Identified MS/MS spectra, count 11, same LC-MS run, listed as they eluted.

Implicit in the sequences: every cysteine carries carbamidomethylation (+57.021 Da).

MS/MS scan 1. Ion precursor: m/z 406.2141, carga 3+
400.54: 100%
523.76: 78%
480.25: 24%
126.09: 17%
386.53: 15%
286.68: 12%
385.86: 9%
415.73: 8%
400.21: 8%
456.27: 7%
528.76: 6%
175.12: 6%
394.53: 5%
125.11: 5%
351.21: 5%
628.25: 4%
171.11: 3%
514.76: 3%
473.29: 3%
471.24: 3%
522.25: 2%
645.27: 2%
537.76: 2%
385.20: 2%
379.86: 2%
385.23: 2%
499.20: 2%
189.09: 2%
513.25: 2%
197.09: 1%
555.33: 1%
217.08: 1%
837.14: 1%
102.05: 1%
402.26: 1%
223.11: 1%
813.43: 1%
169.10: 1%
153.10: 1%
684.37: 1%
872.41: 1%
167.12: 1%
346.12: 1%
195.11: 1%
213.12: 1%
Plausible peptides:
1. [Acetyl]-KSEEEVAARR: 99%
Elemental formula: C49H85N17O19; Calculated monoisotopic mass: 1215.6208 Da
Assigned peaks:
precursor-NH3^3 400.54
y9^2 523.76
y8^2 480.25
y5^2 286.68
y7^2 415.73
precursor-H2O^3 400.21
y4-NH3 456.27
y1 175.12
y6^2 351.21
b5-NH3 628.25
b1 171.11
y9-H2O^2 514.76
y4 473.29
y8-H2O^2 471.24
b5 645.27
y3-NH3 385.23
b4-NH3 499.20
internal SE-CO 189.09
b9-NH3^2 513.25
y5-NH3 555.33
internal SE 217.08
immonium E 102.05
y3 402.26
y7-NH3 813.43
y6-NH3 684.37
internal SEE 346.12

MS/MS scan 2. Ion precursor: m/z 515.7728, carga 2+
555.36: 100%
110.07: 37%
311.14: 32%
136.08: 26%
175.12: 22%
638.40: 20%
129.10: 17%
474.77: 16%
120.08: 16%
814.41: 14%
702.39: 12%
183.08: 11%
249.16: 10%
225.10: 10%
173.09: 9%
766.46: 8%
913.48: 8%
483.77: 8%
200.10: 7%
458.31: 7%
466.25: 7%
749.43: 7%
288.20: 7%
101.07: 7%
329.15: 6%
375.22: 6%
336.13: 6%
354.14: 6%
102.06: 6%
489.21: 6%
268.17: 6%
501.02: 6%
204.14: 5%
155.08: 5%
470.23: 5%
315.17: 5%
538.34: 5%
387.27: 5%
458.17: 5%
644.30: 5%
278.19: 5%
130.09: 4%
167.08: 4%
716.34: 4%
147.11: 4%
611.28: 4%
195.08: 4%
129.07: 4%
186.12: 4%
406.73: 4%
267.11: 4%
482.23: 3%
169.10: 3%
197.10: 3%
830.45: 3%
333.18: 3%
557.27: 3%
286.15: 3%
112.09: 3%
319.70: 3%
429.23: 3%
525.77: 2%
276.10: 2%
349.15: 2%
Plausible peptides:
1. EAQM[Oxidation]PAVIR: 99%
Elemental formula: C43H75N13O14S; Calculated monoisotopic mass: 1029.5277 Da
Assigned peaks:
y5 555.36
b3-H2O 311.14
y1 175.12
y6-CH4SO 638.40
y6 702.39
b2-H2O 183.08
a2 173.09
y7-CH4SO 766.46
precursor-CH4SO^2 483.77
y4 458.31
y2 288.20
immonium Q 101.07
b3 329.15
a1 102.06
internal PAV 268.17
y5-NH3 538.34
y3 387.27
b4-H2O 458.17
y5^2 278.19
y7 830.45
immonium R-NH3 112.09

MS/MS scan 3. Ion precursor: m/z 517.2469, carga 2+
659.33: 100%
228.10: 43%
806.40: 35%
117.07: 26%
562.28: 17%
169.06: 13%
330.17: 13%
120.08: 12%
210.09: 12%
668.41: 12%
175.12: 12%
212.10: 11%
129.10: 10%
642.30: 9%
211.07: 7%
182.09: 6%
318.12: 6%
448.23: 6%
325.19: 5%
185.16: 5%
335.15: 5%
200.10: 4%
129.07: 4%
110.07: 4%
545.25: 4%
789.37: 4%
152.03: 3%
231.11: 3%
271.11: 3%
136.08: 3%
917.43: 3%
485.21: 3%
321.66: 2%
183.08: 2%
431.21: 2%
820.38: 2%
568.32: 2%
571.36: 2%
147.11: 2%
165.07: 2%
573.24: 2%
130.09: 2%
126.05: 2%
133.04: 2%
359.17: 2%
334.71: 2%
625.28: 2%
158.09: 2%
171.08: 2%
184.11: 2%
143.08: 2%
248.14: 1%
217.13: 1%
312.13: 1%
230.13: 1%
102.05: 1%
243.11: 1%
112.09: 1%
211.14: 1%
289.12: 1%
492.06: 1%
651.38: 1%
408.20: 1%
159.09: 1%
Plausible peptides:
1. [Acetyl]-GQFPNLCR: 99%
Elemental formula: C44H68N14O13S; Calculated monoisotopic mass: 1032.4811 Da
Assigned peaks:
y5 659.33
b2 228.10
y6 806.40
y4 562.28
y5^2 330.17
immonium F 120.08
b2-H2O 210.09
y1 175.12
internal PN 212.10
y5-NH3 642.30
b2-NH3 211.07
y2-NH3 318.12
y3 448.23
internal PNL 325.19
y2 335.15
a2 200.10
y4-NH3 545.25
y6-NH3 789.37
y7-NH3 917.43
internal PNLC 485.21
y5-NH3^2 321.66
y3-NH3 431.21
immonium C(cam) 133.04
internal FPN 359.17
y1-NH3 158.09
internal PN-CO 184.11
immonium R-NH3 112.09

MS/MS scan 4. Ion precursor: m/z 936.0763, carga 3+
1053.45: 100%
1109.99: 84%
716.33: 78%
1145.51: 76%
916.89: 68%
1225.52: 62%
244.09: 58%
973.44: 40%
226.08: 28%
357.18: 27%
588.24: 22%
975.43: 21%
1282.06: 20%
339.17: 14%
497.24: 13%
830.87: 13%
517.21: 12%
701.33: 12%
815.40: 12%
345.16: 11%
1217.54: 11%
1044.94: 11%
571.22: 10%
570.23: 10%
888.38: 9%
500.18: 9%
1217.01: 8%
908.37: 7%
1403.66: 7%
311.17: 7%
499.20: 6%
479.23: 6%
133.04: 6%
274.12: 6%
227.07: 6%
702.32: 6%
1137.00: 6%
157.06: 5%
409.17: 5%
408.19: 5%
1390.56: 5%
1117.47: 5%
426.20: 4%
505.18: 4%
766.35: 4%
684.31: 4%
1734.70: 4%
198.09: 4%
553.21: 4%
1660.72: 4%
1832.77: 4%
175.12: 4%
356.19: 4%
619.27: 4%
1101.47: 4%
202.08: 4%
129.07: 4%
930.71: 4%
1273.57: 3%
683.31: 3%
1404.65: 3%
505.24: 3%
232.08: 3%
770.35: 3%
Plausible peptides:
1. [Acetyl]-SNLCALCIGDEQGENKCVPNSNER: 99%
Elemental formula: C110H180N36O44S3; Calculated monoisotopic mass: 2805.2116 Da
Assigned peaks:
y18^2 1053.45
y19^2 1109.99
y6 716.33
y20^2 1145.51
y16^2 916.89
y21^2 1225.52
b2 244.09
y17^2 973.44
b2-H2O 226.08
b3 357.18
b5 588.24
y8 975.43
y22^2 1282.06
b3-H2O 339.17
y14^2 830.87
b4 517.21
b6 701.33
y7 815.40
internal LCA 345.16
y18-NH3^2 1044.94
b5-NH3 571.22
b5-H2O 570.23
y15^2 888.38
b4-NH3 500.18
y21-NH3^2 1217.01
y16-NH3^2 908.37
internal VPN 311.17
b4-H2O 499.20
immonium C(cam) 133.04
internal LC 274.12
b2-NH3 227.07
y12^2 702.32
y20-NH3^2 1137.00
y13^2 766.35
b6-NH3 684.31
y14 1660.72
y16 1832.77
y1 175.12
y5 619.27
y19-NH3^2 1101.47
internal NS 202.08
b6-H2O 683.31
y4 505.24
internal CA 232.08

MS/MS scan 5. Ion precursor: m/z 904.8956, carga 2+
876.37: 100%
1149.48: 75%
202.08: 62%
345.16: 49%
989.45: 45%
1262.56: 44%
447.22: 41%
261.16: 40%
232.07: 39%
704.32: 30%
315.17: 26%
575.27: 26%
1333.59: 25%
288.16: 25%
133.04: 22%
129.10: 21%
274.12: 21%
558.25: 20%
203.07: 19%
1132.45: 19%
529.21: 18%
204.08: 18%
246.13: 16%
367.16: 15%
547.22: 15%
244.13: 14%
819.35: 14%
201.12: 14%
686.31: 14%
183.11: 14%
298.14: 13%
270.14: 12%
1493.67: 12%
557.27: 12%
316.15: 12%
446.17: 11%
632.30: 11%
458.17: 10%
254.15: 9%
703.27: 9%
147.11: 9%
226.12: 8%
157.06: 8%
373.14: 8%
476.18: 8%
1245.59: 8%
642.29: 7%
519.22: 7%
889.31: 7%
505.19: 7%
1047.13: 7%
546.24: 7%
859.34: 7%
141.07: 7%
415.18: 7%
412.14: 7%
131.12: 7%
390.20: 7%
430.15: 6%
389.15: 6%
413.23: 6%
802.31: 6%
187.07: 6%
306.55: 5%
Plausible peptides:
1. SN[Deamidated]LCALCIGDEQGENK: 99%
Elemental formula: C71H117N21O30S2; Calculated monoisotopic mass: 1807.7717 Da
Assigned peaks:
y8 876.37
y10 1149.48
internal LCA 345.16
y9 989.45
y11 1262.56
y4 447.22
y2 261.16
internal CA 232.07
y6 704.32
y5 575.27
y12 1333.59
a3 288.16
immonium C(cam) 133.04
y1-H2O 129.10
internal LC 274.12
y5-NH3 558.25
b2 203.07
y10-NH3 1132.45
b5-H2O 529.21
internal CA-CO 204.08
internal LC-CO 246.13
b5 547.22
y2-NH3 244.13
y7 819.35
y6-H2O 686.31
b3-H2O 298.14
y5-H2O 557.27
b3 316.15
internal CIGD 446.17
b4-H2O 458.17
y1 147.11
internal DEQ 373.14
b4 476.18
b6-H2O 642.29
a5 519.22
internal CALC 505.19
y8-NH3 859.34
internal IGDE 415.18
y3 390.20
internal N[Deamidated]LC 389.15
b7-H2O 802.31
internal GE 187.07

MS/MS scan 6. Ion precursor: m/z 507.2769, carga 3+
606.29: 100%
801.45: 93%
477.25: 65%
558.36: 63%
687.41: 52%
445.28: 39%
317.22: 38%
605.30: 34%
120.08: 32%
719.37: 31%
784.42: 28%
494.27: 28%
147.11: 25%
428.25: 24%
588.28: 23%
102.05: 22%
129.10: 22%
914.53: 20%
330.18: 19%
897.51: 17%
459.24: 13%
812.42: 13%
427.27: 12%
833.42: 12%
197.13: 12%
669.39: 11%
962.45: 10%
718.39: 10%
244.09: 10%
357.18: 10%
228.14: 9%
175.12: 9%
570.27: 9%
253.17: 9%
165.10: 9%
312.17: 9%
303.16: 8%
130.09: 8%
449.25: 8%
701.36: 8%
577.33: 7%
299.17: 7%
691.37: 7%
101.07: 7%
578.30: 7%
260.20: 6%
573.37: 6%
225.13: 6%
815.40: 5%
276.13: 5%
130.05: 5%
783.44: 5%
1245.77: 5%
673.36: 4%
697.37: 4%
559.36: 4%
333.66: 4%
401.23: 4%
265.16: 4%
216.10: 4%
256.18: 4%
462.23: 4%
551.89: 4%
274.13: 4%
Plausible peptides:
1. KGGSFQ[Deamidated]LNELQGLK: 95%
Elemental formula: C67H110N18O22; Calculated monoisotopic mass: 1518.8042 Da
Assigned peaks:
b6 606.29
y7 801.45
b5 477.25
y5 558.36
y6 687.41
y4 445.28
y3 317.22
immonium F 120.08
b7 719.37
y7-NH3 784.42
y1 147.11
y4-NH3 428.25
b6-H2O 588.28
immonium E 102.05
y1-H2O 129.10
y8 914.53
b4 330.18
y8-NH3 897.51
b5-H2O 459.24
y4-H2O 427.27
b8 833.42
y6-H2O 669.39
b9 962.45
internal NE 244.09
internal Q[Deamidated]LN 357.18
internal LN 228.14
b4-H2O 312.17
y1-NH3 130.09
y8-NH3^2 449.25
b7-H2O 701.36
internal LQG 299.17
immonium Q 101.07
y2 260.20
b8-H2O 815.40
y7-H2O 783.44
internal NE-CO 216.10

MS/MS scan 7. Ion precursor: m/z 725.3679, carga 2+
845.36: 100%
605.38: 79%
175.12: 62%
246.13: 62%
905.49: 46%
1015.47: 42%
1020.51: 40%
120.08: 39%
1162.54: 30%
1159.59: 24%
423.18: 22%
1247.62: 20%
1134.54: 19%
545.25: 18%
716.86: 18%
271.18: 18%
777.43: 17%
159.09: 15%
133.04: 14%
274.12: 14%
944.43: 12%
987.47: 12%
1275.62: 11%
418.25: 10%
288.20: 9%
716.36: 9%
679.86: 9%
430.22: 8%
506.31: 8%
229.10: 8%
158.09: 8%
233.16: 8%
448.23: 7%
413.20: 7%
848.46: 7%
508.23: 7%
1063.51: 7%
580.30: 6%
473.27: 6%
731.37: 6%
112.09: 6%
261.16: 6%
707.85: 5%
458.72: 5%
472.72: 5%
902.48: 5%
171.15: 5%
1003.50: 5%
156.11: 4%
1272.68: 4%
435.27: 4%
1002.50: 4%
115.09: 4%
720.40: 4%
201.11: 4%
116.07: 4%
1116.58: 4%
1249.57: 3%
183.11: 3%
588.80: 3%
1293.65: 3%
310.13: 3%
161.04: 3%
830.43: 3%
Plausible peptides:
1. CLRDGAGDVAFIR: 99%
Elemental formula: C61H100N20O19S; Calculated monoisotopic mass: 1448.7194 Da
Assigned peaks:
b8 845.36
y5 605.38
y1 175.12
a2 246.13
y9 905.49
b10 1015.47
y10 1020.51
immonium F 120.08
b11 1162.54
y11-NH3 1159.59
b8^2 423.18
a12 1247.62
a11 1134.54
b4 545.25
precursor-NH3^2 716.86
y2-NH3 271.18
y7 777.43
a1 133.04
b2 274.12
b9 944.43
a10 987.47
b12 1275.62
y3-NH3 418.25
y2 288.20
precursor-H2O^2 716.36
b3 430.22
y4 506.31
y1-NH3 158.09
internal FI-CO 233.16
b3-NH3 413.20
y8 848.46
b10^2 508.23
y11-NH3^2 580.30
immonium R-NH3 112.09
internal FI 261.16
b9^2 472.72
y10-NH3 1003.50
y12-NH3 1272.68
y3 435.27
y10-H2O 1002.50
y6 720.40

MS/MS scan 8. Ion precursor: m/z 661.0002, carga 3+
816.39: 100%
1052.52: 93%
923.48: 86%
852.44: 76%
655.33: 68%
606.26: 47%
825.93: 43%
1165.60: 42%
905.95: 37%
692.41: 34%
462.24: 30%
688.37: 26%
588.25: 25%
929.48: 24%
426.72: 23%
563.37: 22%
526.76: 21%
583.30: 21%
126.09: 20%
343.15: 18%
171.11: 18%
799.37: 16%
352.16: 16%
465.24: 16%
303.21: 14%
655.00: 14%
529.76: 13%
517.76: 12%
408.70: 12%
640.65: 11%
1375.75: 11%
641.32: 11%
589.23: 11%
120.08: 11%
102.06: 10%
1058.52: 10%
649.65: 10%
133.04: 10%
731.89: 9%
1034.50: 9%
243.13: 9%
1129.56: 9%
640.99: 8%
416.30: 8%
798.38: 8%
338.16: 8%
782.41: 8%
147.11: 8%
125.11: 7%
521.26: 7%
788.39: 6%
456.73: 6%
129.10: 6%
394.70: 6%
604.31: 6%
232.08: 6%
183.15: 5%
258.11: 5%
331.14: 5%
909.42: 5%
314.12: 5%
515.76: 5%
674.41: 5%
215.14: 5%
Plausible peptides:
1. [Acetyl]-KCSTSPLLEACEFLRK: 99%
Elemental formula: C85H141N23O27S2; Calculated monoisotopic mass: 1979.9809 Da
Assigned peaks:
b7 816.39
y8 1052.52
y7 923.48
y6 852.44
precursor-NH3^3 655.33
b5 606.26
y14^2 825.93
y9 1165.60
y15^2 905.95
y5 692.41
y7^2 462.24
y11^2 688.37
b5-H2O 588.25
b8 929.48
y6^2 426.72
y4 563.37
y8^2 526.76
y9^2 583.30
b6-H2O^2 343.15
b1 171.11
b7-NH3 799.37
b6^2 352.16
b8^2 465.24
y2 303.21
precursor-H2O^3 655.00
b9^2 529.76
y8-H2O^2 517.76
b7^2 408.70
y11 1375.75
b5-NH3 589.23
immonium F 120.08
immonium E 102.06
b9 1058.52
immonium C(cam) 133.04
y12^2 731.89
internal LE 243.13
b10 1129.56
y3 416.30
b7-H2O 798.38
y13^2 782.41
y1 147.11
a7 788.39
b8-NH3^2 456.73
y1-H2O 129.10
internal AC 232.08
b2 331.14
b15-NH3^2 909.42
b2-NH3 314.12
internal LE-CO 215.14

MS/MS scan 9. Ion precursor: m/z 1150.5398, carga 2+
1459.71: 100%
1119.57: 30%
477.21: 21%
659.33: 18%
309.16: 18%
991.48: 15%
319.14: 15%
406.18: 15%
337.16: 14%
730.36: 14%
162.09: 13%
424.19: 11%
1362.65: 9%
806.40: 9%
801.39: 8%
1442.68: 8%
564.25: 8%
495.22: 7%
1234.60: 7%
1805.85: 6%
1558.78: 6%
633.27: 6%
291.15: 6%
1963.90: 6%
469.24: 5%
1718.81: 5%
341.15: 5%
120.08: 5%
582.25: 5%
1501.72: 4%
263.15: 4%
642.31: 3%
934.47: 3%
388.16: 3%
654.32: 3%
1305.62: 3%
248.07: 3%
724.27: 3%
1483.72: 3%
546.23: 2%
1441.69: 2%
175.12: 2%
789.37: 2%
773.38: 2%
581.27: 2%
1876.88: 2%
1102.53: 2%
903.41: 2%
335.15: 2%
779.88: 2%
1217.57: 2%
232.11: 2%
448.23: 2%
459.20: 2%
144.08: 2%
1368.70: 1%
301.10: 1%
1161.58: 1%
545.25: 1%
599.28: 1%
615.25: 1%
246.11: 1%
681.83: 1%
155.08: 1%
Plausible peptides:
1. [Acetyl]-FFSASCVPGADKGQFPNLCR: 90%
Elemental formula: C101H150N28O30S2; Calculated monoisotopic mass: 2299.0514 Da
Assigned peaks:
y13 1459.71
y9 1119.57
b4-H2O 477.21
y5 659.33
a2 309.16
y8 991.48
b2-H2O 319.14
b3-H2O 406.18
b2 337.16
y13^2 730.36
a1 162.09
b3 424.19
y12 1362.65
y6 806.40
y13-NH3 1442.68
b5-H2O 564.25
b4 495.22
y10 1234.60
y16 1805.85
y14 1558.78
y18 1963.90
internal PGADK 469.24
y15 1718.81
internal PGAD 341.15
immonium F 120.08
b5 582.25
y5-NH3 642.31
internal SC 248.07
b6-H2O 724.27
y13-H2O 1441.69
y1 175.12
y6-NH3 789.37
y17 1876.88
y2 335.15
y10-NH3 1217.57
y3 448.23
y4-NH3 545.25
internal SAS 246.11
y12^2 681.83
internal PG 155.08

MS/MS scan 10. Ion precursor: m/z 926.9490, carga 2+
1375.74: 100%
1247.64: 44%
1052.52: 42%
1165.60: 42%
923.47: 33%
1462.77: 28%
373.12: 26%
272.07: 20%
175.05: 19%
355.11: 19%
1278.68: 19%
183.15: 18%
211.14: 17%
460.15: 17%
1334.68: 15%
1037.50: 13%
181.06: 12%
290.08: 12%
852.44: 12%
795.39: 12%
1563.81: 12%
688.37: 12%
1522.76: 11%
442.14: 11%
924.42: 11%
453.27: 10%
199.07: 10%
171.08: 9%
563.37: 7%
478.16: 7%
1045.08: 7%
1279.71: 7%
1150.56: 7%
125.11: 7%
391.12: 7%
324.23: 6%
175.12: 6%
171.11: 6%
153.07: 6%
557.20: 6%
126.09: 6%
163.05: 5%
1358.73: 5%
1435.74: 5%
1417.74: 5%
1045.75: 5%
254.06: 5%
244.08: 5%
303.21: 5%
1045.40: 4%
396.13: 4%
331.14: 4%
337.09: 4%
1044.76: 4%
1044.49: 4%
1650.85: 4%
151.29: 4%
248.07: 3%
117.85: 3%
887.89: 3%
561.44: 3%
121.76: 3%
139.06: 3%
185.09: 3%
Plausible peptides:
1. [Acetyl]-CSTSPLLEACEFLRK: 99%
Elemental formula: C79H129N21O26S2; Calculated monoisotopic mass: 1851.8859 Da
Assigned peaks:
y11 1375.74
y8 1052.52
y9 1165.60
y7 923.47
y12 1462.77
b3-H2O 373.12
b2-H2O 272.07
a1 175.05
y10 1278.68
internal PL-CO 183.15
internal PL 211.14
b4-H2O 460.15
b2 290.08
y6 852.44
y13 1563.81
y11^2 688.37
internal PLLE 453.27
y4 563.37
b4 478.16
b3 391.12
internal PLL 324.23
b5-H2O 557.20
y11-NH3 1358.73
y2 303.21
y14 1650.85
internal SP 185.09

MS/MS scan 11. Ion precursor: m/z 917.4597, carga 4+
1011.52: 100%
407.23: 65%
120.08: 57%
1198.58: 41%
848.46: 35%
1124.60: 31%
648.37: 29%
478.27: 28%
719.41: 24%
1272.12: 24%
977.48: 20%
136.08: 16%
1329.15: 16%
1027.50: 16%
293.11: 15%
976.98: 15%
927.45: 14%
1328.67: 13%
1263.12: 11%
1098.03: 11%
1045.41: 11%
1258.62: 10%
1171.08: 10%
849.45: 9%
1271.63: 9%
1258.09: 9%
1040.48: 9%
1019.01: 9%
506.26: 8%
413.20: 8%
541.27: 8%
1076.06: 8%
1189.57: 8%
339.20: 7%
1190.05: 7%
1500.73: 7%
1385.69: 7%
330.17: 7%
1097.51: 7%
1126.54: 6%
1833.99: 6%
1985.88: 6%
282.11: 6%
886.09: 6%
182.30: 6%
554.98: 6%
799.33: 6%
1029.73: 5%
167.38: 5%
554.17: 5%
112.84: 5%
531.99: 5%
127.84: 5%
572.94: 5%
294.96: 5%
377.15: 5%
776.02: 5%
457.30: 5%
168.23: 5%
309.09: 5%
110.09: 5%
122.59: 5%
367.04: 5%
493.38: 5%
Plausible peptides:
1. DSPIQCIQAIAENRADAVTLDGGFIYEAGLAPYK: 99%
Elemental formula: C162H252N42O53S; Calculated monoisotopic mass: 3665.8036 Da
Assigned peaks:
y9 1011.52
y3 407.23
immonium F 120.08
b23^2 1198.58
y8 848.46
y10 1124.60
y6 648.37
y4 478.27
y7 719.41
b24^2 1272.12
b18^2+i 977.48
immonium Y 136.08
b19^2 1027.50
internal YE 293.11
b18^2 976.98
b17^2 927.45
y12 1328.67
b24-H2O^2 1263.12
y22^2 1171.08
y9^2 506.26
b4 413.20
b5 541.27
b23-H2O^2 1189.57
internal PIQ 339.20
b23-NH3^2 1190.05
y14 1500.73
y13 1385.69
internal TLD 330.17
b10 1126.54
b3-H2O 282.11

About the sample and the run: The specimen is from Homo sapiens. Proteins were digested with trypsin. The spectra were recorded with HCD fragmentation.